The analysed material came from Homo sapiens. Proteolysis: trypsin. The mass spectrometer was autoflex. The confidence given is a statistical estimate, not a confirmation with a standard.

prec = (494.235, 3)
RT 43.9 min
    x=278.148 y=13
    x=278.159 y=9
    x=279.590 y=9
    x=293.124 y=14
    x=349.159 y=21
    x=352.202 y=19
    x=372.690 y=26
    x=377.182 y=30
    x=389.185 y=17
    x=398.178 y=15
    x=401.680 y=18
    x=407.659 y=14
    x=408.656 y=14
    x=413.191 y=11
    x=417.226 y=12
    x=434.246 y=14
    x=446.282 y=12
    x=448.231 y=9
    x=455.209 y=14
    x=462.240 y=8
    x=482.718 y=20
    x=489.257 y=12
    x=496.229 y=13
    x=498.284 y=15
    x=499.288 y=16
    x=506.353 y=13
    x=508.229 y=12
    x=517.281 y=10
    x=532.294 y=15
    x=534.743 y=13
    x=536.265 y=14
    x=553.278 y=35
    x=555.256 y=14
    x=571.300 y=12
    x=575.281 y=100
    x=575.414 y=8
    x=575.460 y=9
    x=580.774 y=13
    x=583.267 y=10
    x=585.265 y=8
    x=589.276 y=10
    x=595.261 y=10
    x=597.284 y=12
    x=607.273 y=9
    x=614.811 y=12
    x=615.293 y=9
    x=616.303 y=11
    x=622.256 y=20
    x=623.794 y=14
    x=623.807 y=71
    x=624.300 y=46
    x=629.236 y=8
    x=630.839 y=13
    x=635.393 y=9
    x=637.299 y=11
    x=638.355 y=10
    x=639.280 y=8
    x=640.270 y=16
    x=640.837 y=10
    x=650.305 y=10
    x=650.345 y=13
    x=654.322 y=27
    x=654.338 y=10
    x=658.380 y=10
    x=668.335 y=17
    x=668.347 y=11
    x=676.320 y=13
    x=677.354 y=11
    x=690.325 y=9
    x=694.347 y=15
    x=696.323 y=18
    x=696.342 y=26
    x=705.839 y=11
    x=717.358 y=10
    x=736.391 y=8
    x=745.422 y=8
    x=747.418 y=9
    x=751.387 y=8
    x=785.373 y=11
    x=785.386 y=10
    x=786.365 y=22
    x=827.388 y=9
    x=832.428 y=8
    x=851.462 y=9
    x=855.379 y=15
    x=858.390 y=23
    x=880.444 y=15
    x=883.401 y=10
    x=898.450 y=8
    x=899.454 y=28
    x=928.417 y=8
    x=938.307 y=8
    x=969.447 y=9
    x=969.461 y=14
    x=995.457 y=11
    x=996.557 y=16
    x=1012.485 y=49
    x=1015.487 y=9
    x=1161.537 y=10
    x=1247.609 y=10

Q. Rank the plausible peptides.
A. AYPHNLMTFQMK
Posterior probability: 99%

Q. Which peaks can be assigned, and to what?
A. y2 278.148, y4 553.278, y5 654.322, y6 785.373, y7 898.450, y8 1012.485, y9++ 575.281, y10++ 623.807, b5 583.267, b6 696.342, b7 827.388, b8 928.417, y3-NH3 389.185, y5-NH3 637.299, y7-H2O 880.444, y8-NH3 995.457, y10-H2O++ 614.811, y10-NH3++ 615.293, a6 668.347, internal PHN 349.159, internal TFQ 377.182, internal YPH 398.178, internal HNLM 496.229